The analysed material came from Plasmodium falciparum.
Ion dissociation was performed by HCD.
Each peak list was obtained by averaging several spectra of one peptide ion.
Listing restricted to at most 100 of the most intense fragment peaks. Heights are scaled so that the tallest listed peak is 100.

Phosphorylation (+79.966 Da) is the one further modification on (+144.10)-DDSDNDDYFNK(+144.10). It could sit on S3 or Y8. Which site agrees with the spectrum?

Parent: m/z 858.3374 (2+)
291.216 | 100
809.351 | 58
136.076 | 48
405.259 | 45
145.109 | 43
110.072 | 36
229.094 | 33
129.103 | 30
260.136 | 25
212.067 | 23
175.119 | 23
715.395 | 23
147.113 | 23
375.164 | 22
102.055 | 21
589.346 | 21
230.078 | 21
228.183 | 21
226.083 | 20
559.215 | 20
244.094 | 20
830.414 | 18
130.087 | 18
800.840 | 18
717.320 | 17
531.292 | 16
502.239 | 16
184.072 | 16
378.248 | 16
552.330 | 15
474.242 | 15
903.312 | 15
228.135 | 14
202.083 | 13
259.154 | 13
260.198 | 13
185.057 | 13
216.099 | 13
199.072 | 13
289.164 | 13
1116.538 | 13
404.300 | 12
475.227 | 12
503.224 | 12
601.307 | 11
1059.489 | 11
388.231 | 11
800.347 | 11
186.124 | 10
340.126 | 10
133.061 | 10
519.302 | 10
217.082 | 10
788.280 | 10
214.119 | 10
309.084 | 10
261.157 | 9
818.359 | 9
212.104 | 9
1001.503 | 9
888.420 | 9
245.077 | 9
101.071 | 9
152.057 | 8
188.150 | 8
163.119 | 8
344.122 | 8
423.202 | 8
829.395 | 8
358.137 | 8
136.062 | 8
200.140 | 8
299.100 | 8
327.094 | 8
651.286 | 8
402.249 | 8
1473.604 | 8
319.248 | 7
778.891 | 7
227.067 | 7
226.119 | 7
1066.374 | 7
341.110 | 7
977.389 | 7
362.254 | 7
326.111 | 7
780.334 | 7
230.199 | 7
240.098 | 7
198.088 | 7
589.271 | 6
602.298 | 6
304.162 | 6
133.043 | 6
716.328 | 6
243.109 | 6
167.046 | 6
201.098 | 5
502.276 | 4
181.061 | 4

The ions y4 at 715.395, y5 at 830.414 and y7 at 1059.489 fit S3 and not Y8. S3 is the modified position, so the peptide reads (+144.10)-DDS(+79.97)DNDDYFNK(+144.10).

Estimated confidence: 0.99
Annotated peaks: 136.076: Y immonium | 145.109: cleaved tag | 260.136: b1 | 291.216: y1 | 375.164: b2 | 388.231: y2-NH3 | 405.259: y2 | 552.330: y3 | 559.215: b4-H3PO4 | 715.395: y4 | 788.280: b6-H3PO4 | 809.351: parent-H3PO4^2 | 830.414: y5 | 903.312: b7-H3PO4 | 1059.489: y7 | 1066.374: b8-H3PO4